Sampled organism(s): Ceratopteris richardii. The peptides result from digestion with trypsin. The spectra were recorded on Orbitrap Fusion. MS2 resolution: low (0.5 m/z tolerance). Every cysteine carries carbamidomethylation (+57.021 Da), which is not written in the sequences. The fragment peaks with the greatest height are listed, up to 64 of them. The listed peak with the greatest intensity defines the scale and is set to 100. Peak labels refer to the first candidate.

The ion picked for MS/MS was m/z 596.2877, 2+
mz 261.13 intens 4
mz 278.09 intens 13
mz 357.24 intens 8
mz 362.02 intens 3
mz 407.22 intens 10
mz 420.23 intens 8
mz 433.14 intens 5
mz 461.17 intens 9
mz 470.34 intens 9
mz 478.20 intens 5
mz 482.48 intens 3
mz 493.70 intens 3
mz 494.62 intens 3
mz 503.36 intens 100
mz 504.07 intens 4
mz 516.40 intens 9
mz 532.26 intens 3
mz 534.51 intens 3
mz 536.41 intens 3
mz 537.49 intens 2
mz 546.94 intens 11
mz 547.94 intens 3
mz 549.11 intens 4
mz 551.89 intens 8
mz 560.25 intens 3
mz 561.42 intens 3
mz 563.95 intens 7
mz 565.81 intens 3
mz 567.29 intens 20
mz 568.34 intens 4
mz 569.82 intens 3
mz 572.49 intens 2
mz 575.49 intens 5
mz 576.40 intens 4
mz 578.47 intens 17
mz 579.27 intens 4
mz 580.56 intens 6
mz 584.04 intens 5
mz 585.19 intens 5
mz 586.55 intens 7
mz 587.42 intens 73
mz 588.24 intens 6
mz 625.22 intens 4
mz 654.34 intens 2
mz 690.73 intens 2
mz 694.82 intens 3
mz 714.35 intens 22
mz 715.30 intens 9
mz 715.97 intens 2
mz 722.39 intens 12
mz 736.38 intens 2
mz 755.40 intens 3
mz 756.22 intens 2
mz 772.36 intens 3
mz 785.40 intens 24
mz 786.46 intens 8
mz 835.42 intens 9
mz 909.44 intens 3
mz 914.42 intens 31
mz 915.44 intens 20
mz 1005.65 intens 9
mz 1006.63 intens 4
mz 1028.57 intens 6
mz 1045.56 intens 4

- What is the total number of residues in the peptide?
  It contains 10 residues.

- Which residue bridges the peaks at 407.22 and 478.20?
  Difference 70.98, in line with alanine (A) (residue mass 71.04).

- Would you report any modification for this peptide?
  No reportable modification.

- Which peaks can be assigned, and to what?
  420.23 y4
567.29 y5
714.35 y6
785.40 y7
914.42 y8
1028.57 y9
278.09 b2
407.22 b3
478.20 b4
625.22 b5
772.36 b6
1045.56 b9
261.13 b2-NH3
461.17 b4-NH3
587.42 prec-H2O²⁺
568.34 y5 iso1
715.30 y6 iso1
786.46 y7 iso1
915.44 y8 iso1

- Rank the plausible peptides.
  YNEAFFTTAK [secure]